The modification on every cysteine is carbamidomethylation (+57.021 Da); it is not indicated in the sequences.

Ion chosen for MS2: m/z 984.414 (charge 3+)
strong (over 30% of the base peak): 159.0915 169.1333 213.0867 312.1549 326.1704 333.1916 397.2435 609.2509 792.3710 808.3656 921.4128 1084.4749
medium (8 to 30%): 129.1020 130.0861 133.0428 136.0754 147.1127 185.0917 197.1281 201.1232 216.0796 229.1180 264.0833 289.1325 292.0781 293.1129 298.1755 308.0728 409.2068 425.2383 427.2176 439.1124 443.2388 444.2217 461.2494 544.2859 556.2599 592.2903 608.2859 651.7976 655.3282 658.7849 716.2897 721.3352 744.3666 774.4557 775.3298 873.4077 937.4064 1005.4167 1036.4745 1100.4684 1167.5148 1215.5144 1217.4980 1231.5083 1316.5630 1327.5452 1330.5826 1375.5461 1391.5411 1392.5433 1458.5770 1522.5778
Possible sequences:
1. VPDITECKEEDIM[+15.9949]CMYEAEMQWK 65%
2. VPDITECKEEDIMCM[+15.9949]YEAEMQWK 35%
Protein match: NADH dehydrogenase [ubiquinone] 1 beta subcomplex subunit 10 (NDUFB10, O96000); Organism: Homo sapiens
Peak labels for the leading candidate:
int(PD)	213.0867
b(3)	312.1549
y(2)	333.1916
int(PDI)	326.1704
y(8)	1084.4749
a(4)	397.2435
y(6)	792.3710
y(7)	921.4128
a(2)	169.1333
imm. W	159.0915
y(4)	592.2903
y(3)	461.2494
int(CM)	292.0781
b(4)	425.2383
y(1)-H2O	129.1020
y(3)-NH3	444.2217
int(DI-CO)	201.1232
y(1)	147.1127
b(11)	1316.5630
y(10)	1375.5461
b(2)	197.1281
b(6)	655.3282
int(PDITE)	556.2599
imm. Y	136.0754
b(11)²⁺	658.7849
y(3)-H2O	443.2388
imm. C(cam)	133.0428
y(5)	721.3352
int(PDIT)	427.2176
int(CK)	289.1325
int(YE)	293.1129
y(9)	1215.5144
y(11)-CH4SO	1458.5770
int(CM-CO)	264.0833
int(PD-CO)	185.0917
y(11)	1522.5778
int(M[+15.9949]C)	308.0728
y(1)-NH3	130.0861
int(M[+15.9949]CM)	439.1124
int(PDITEC)	716.2897
int(DI)	229.1180

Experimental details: The biological material was derived from Homo sapiens. Experimental condition: clinical group: histologically normal; time: adult; material: heart; extract: SDS-PAGE gel protein fractionation; method: gel fractionation, LTQ Orbitrap Elite; fraction: 18. The enzyme used for digestion was trypsin. Fragmentation was done with HCD.